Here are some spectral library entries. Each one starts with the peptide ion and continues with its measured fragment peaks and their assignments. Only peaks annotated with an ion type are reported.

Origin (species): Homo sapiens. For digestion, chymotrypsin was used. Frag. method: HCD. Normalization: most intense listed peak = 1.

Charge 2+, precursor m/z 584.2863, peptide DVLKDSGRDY
1. 182.0818 [0.034] <y1>
2. 187.1083 [0.399] <a2>
3. 215.1033 [0.429] <b2>
4. 242.1871 [0.152] <internal LK>
5. 328.1879 [0.058] <b3>
6. 412.1844 [0.057] <y7-NH3(2+)>
7. 420.6976 [0.341] <y7(2+)>
8. 436.2368 [0.031] <b8(2+)>
9. 477.2399 [0.471] <y8(2+)>
10. 493.7506 [0.092] <b9(2+)>
11. 510.2325 [0.051] <y4>
12. 526.7742 [0.138] <y9(2+)>
13. 571.3107 [0.075] <b5>
14. 575.2822 [0.074] <precursor-H2O(2+)>
15. 575.7755 [0.112] <precursor-NH3(2+)>
16. 597.2648 [0.400] <y5>
17. 712.2918 [1.000] <y6>
18. 840.3871 [0.648] <y7>
19. 953.4713 [0.327] <y8>
Assignment confidence: 99%